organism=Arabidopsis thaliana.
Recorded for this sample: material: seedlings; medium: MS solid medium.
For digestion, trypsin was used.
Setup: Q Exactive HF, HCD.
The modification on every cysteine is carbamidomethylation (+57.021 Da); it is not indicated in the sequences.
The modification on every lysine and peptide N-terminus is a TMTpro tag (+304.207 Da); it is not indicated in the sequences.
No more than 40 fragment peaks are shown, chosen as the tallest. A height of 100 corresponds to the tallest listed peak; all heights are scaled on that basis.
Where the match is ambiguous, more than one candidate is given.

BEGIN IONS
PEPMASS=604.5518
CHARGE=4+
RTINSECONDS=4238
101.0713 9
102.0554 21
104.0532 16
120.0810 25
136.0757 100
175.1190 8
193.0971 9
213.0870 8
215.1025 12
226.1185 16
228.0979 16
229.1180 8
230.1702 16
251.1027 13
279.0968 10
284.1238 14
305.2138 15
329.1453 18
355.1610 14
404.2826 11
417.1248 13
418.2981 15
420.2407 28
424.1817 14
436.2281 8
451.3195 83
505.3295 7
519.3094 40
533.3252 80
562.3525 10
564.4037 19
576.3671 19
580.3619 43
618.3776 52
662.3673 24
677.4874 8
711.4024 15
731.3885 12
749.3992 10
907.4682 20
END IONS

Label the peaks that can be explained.
451.3195	y1 +K
580.3619	y2 +E
711.4024	y3 +M
418.2981	b1 +L
533.3252	b2 +D
662.3673	b3 +E
749.3992	b4 +S
907.4682	b6 +TG
562.3525	y2-18
731.3885	b4-18
505.3295	a2
229.1180	internal ID
251.1027	internal DY-28
279.0968	internal DY
101.0713	imm. Q
102.0554	imm. E
104.0532	imm. M
136.0757	imm. Y
305.2138	cleaved tag

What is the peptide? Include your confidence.
1. LDESTGYIDYDQMEK: 99%

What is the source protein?
Serine hydroxymethyltransferase 1, mitochondrial (SHM1, Q9SZJ5), residues 203 to 217 (other genes whose proteins hold it: 2).

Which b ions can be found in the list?
b1, b2, b3, b4 and b6.